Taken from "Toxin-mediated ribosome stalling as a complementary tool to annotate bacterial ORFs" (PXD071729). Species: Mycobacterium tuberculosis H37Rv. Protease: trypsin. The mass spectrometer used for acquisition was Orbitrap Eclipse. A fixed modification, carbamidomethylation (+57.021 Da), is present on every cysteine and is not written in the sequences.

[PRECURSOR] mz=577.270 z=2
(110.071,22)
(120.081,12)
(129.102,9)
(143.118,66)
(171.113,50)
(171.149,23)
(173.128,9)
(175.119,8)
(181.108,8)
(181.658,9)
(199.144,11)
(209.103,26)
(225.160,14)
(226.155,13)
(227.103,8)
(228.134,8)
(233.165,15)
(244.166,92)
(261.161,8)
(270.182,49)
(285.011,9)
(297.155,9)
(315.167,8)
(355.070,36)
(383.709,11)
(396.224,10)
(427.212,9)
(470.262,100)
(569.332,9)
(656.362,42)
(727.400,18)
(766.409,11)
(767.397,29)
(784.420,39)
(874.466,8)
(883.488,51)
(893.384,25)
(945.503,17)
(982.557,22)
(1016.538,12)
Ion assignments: 175.12 is y1 | 893.38 is y8 | 261.16 is b2 | 233.17 is a2 | 120.08 is imm(F)
Candidate peptides:
- FLAVDDCGTR [60%]
- other [40%]
Neutral mass: 1152.525 Da
Likely interfering peptide: AVVVQSVPEPK [z=2] - 171.11 is b2 | 244.17 is y2 | 270.18 is b3 | 470.26 is y4 | 569.33 is y5 | 656.36 is y6 | 784.42 is y7 | 883.49 is y8 | 982.56 is y9